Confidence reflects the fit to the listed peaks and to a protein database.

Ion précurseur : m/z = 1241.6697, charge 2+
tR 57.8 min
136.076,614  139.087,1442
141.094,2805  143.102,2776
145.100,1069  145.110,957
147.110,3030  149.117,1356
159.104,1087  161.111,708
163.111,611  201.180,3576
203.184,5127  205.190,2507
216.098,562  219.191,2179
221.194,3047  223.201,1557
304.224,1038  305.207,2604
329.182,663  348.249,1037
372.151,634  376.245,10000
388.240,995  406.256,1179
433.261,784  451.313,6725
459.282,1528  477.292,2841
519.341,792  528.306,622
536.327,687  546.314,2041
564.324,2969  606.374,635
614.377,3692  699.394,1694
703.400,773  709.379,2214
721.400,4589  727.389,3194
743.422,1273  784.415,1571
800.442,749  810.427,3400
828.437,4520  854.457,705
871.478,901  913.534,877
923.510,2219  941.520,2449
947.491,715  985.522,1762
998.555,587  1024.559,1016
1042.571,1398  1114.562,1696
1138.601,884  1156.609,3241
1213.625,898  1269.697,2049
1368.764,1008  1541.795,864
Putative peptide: (+304.21)-ATSYTITNLVENQEYK(+304.21) (confidence 0.99)
Modifications: an iTRAQ 8-plex tag on the N-terminus and an iTRAQ 8-plex tag on K16
Formula: C96[13C]14H176N26[15N]2O36
Calculated mass: 2481.3212 Da
Precursor error: +1.5 ppm
Cleavages seen: 15 of 15
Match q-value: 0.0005
Precursor neutral mass: 2481.325 Da
Stretches of unproven order: none
Fragment ions:
ion	m/z
y1 +K(+304.21)	451.313
y2 +Y	614.377
y3 +E	743.422
y4 +Q	871.478
y5 +N	985.522
y6 +E	1114.562
y7 +V	1213.625
y10 +TNL	1541.795
b1 +(+304.21)-A	376.245
b2 +T	477.292
b3 +S	564.324
b4 +Y	727.389
b5 +T	828.437
b6 +I	941.520
b7 +T	1042.571
b8 +N	1156.609
b9 +L	1269.697
b10 +V	1368.764
y4-NH3	854.457
b2-H2O	459.282
b3-H2O	546.314
b4-H2O	709.379
b5-H2O	810.427
b6-H2O	923.510
b7-H2O	1024.559
b8-H2O	1138.601
a1	348.249
a3	536.327
a4	699.394
a5	800.442
int(TN)	216.098
int(ITN)	329.182
int(ENQ)	372.151
imm Y	136.076

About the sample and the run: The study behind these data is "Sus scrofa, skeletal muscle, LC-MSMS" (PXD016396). Biological source: Sus scrofa domesticus. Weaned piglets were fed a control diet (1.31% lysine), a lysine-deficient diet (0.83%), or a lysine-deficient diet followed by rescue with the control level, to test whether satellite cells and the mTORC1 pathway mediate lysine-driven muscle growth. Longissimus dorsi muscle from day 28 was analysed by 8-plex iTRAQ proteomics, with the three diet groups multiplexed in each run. Conditions of this sample: run type: fraction series; strain: Duroc x Landrace x Large White crossbred; material: longissimus dorsi skeletal muscle; multiplexed diets: control (1.31% lysine), lysine deficiency (0.83% lysine), lysine rescue, pooled reference; fraction: 14. The protease here was trypsin. How were the spectra acquired? On Orbitrap Fusion, using HCD.